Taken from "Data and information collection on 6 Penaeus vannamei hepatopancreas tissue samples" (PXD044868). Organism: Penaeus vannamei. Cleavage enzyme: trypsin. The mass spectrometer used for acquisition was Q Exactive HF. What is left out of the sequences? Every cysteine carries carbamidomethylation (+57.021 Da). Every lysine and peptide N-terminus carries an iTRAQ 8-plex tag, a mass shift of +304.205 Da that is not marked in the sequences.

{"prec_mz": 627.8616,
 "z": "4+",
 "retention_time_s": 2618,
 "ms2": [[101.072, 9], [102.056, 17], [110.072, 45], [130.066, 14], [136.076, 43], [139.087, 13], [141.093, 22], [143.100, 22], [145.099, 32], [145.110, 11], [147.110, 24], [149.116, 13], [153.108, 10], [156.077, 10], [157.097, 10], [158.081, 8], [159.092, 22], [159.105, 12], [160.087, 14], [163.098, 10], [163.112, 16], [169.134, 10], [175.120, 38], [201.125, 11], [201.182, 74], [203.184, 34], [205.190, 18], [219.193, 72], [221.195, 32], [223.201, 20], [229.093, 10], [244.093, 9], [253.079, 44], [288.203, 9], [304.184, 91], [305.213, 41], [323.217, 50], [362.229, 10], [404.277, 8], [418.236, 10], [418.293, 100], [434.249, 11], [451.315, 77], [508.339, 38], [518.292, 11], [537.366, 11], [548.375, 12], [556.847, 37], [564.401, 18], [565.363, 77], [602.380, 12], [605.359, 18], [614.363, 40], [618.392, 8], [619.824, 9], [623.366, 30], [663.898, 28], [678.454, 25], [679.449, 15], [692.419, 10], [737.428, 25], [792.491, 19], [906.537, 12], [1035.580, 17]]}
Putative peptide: LFINNEFVDGKN[Deamidated]GK, probability 99%
Formula: C93[13C]21H182N27[15N]3O32 | Theoretical neutral mass: 2507.4152 Da | Precursor mass error: +0.8 ppm | Share of listed intensity explained: 38% | Cleavages seen: 12 of 13 | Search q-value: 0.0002 | Source protein: Retinal dehydrogenase 1 (C7M84_018792, A0A423SGM7) | Organism: Penaeus vannamei | Precursor neutral mass: 2507.417 Da
Explained peaks:
418.293: b_1
451.315: y_1
565.363: b_2
305.213: intact tag
614.363: y_6^2
508.339: y_2
556.847: y_5^2
623.366: y_3
663.898: y_7^2
737.428: y_8^2
678.454: b_3
792.491: b_4
605.359: y_6-18^2
102.056: imm E
1035.580: b_6
906.537: b_5
537.366: a_2